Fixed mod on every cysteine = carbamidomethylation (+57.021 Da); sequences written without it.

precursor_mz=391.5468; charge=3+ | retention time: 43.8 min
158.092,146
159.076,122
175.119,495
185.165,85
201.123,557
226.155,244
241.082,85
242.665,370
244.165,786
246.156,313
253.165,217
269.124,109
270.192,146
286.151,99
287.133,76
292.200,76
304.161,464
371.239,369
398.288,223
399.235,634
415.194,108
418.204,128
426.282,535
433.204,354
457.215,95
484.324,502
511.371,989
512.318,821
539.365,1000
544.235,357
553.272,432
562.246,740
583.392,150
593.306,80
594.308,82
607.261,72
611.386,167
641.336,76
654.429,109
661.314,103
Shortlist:
  IREIVEEER, 0.99
Mods: none | Chemical formula: C49H85N15O18 | Calculated monoisotopic mass: 1171.6197 Da | Cleavages seen: 7 of 8 | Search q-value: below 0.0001 | From protein: Carbamoyl phosphate synthase large chain (carB, Q5LUX9) | Protein's organism: Ruegeria pomeroyi | Neutral mass: 1171.619 Da | Order taken from the database: I1-R2
Peak annotations: y1 +R = 175.119, y2 +E = 304.161, y3 +E = 433.204, y4 +E = 562.246, y5 +V = 661.314, b2 +IR = 270.192, b3 +E = 399.235, b4 +I = 512.318, b5 +V = 611.386, y1-NH3 = 158.092, y2-H2O = 286.151, y2-NH3 = 287.133, y3-H2O = 415.194, y4-H2O = 544.235, b2-NH3 = 253.165, a3 = 371.239, a4 = 484.324, a5 = 583.392

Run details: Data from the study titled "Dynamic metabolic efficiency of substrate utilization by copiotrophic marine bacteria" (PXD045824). Species in the dataset: Alteromonas macleodii and Ruegeria pomeroyi DSS-3. Two copiotrophic marine bacteria, Ruegeria pomeroyi DSS-3 and Alteromonas macleodii MIT1002, were grown in batch culture on glucose, acetate, or both at equal carbon equivalents. Growth, uptake, respiration and gene and protein expression were followed through the growth cycle to understand determinants of bacterial growth and carbon use efficiency. Proteomes of biological triplicates were measured by label-free LC-MS/MS. Sample details: strain: DSS-3; material: cells; medium: acetate. Proteolysis: trypsin. Recorded on Orbitrap Fusion.